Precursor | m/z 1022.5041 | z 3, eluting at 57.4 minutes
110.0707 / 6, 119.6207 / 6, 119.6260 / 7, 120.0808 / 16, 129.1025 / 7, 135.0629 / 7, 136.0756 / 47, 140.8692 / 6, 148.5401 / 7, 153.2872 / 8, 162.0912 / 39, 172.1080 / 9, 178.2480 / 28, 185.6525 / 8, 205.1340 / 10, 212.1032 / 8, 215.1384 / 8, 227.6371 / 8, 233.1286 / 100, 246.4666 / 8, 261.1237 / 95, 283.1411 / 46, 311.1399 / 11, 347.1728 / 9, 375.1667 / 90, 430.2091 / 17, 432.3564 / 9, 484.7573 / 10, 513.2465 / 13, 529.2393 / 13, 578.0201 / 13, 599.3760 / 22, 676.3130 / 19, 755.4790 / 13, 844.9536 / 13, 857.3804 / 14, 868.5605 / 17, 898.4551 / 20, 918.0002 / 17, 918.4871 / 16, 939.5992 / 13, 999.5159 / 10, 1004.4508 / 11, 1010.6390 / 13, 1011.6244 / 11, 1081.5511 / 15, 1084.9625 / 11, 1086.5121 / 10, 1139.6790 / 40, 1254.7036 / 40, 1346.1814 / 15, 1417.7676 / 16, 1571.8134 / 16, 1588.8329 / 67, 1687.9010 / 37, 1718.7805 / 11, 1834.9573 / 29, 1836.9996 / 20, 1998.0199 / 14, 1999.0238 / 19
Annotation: y5 (599.3760); y6 (755.4790); y7 (868.5605); y8 (939.5992); y9 (1010.6390); y10 (1139.6790); y11 (1254.7036); y12 (1417.7676); y14 (1588.8329); y15 (1687.9010); y16 (1834.9573); y17 (1998.0199); y17^2 (999.5159); y23^2 (1346.1814); b2 (261.1237); b3 (375.1667); b5 (529.2393); y1-H2O (129.1025); y14-NH3 (1571.8134); a1 (162.0912); a2 (233.1286); a3 (347.1728); int. NP (212.1032); int. ANP (283.1411); int. YF (311.1399); int. PGQF (430.2091); immonium F (120.0808); immonium Y (136.0756); y17 13C (1999.0238)
Shortlist:
- [+26.0157]-YANPGQFTYYFVGNYDEAALRPLIEK, 0.85
PTMs: an acetaldehyde adduct on the N-terminus | Precursor error: -2.2 ppm | Intensity explained: 71% | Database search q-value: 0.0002 | Observed mass: 3064.490 Da | Stretches of unproven order: Y1-A2, P4-G5, Q6-Y9, G13-N14, P22-K26

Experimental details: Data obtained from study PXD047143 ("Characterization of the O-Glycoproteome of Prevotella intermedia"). Source organism: Prevotella intermedia ATCC 25611 = DSM 20706. Conditions of this sample: strain: ATCC 25611. The digestion used trypsin. The measurements were made on Orbitrap Fusion Lumos.